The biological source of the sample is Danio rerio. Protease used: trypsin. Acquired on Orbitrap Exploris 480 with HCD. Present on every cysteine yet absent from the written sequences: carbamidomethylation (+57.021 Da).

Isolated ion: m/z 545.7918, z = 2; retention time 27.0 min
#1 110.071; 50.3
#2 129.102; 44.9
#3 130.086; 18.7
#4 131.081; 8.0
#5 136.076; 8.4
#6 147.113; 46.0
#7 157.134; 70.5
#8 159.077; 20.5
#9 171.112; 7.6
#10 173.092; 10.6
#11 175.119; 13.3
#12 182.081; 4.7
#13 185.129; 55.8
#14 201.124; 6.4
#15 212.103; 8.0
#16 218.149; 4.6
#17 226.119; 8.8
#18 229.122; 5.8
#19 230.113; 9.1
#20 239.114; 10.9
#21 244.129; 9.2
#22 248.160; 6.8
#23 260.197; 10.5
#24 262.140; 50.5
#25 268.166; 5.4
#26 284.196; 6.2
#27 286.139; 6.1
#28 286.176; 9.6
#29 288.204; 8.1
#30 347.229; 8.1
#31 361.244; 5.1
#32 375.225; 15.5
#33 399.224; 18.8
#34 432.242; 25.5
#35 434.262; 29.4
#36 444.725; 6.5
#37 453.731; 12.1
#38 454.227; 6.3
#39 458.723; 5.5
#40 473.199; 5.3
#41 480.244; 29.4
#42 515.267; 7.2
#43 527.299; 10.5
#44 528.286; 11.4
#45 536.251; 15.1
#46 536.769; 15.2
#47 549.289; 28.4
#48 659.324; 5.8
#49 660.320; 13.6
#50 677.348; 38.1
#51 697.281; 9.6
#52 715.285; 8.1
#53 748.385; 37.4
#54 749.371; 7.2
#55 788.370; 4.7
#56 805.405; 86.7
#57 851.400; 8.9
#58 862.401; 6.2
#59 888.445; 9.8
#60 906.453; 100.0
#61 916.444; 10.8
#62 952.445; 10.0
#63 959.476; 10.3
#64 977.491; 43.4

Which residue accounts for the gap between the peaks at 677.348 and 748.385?
Spacing 71.037 -> alanine (A), residue mass 71.037.

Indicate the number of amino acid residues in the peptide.
The peptide is 11 residues long.

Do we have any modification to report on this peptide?
Nope.

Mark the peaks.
{"147.113": "y1 +K", "260.197": "y2 +L", "347.229": "y3 +S", "434.262": "y4 +S", "549.289": "y5 +D", "677.348": "y6 +Q", "748.385": "y7 +A", "805.405": "y8 +G", "906.453": "y9 +T", "453.731": "y9++", "977.491": "y10 +A", "185.129": "b2 +LA", "286.176": "b3 +T", "129.102": "y1-H2O", "130.086": "y1-NH3", "660.320": "y6-NH3", "888.445": "y9-H2O", "444.725": "y9-H2O++", "959.476": "y10-H2O", "480.244": "y10-H2O++", "268.166": "b3-H2O", "157.134": "a2", "131.081": "internal-TG-CO", "159.077": "internal-TG", "173.092": "internal-AT", "201.124": "internal-SL", "212.103": "internal-ATG-H2O", "230.113": "internal-ATG"}

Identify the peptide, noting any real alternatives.
LATGAQDSSLK, very strong